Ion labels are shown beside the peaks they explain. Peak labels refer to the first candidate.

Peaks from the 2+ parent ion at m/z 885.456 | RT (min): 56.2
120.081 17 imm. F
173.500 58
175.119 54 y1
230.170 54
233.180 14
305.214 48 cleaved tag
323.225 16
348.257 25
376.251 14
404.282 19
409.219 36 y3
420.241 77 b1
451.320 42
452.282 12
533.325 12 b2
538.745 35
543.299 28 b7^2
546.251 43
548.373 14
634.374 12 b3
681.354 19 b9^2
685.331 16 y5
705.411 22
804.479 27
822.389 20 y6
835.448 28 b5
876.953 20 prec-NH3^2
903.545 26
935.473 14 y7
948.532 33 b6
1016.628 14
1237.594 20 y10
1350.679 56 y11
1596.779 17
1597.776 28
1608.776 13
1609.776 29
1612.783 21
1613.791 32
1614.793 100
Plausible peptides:
1. [+304.2071]-DITSNIHFEAYR: 90%
Mods: a TMTpro tag on the N-terminus
Chemical formula: C73[13C]7H121N19[15N]2O24
Calculated mass: 1768.9069 Da
Backbone bonds with an ion: 8 of 11
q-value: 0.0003
Observed mass: 1768.897 Da
Stretches of unproven order: S4-N5, F8-E9, A10-Y11

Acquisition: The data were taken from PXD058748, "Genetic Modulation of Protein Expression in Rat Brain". In terms of species, the sample is from Rattus norvegicus. Conditions of this sample: material: whole brain. The protease used was trypsin. These are HCD spectra acquired on Orbitrap Fusion.